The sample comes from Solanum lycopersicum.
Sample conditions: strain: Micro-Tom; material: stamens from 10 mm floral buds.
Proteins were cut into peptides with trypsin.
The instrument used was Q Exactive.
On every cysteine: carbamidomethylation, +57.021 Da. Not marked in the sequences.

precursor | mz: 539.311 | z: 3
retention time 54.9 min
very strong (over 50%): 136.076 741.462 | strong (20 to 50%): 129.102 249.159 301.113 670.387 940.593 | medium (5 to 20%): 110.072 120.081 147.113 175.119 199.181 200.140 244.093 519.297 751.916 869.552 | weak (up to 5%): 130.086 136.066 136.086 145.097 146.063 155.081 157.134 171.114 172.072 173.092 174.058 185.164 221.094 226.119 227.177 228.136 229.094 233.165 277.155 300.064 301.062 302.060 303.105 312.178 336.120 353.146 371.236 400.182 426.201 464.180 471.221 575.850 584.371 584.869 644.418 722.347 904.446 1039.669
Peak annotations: {"175.119": "y1+ +R", "644.418": "y6+", "741.462": "y7+ +P", "371.236": "y7++", "869.552": "y8+ +K", "940.593": "y9+ +A", "1039.669": "y10+ +V", "584.371": "y11++ +Q", "670.387": "y13++ +GD", "751.916": "y14++ +Y", "277.155": "b2+ +IY", "575.850": "y11-NH3++", "249.159": "a2+", "155.081": "int PG", "171.114": "int VA", "199.181": "int II-CO", "200.140": "int AK", "221.094": "int YG", "227.177": "int II", "228.136": "int QV", "244.093": "int DQ", "301.113": "int GDQ", "336.120": "int YGD", "400.182": "int GDQV", "464.180": "int YGDQ", "136.076": "imm. Y", "584.869": "y11++ isotope"}
Plausible peptides: {"IYGDQVAKPGSIIVR": "99%"}
PTMs: none | Chemical formula: C73H122N20O21 | Calculated monoisotopic mass: 1614.9093 Da | Share of listed intensity explained: 72% | Cleavages seen: 9 of 14 | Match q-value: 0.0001 | Organism: Solanum lycopersicum | Order not fixed by the main ion series: G3-D4, G10-V14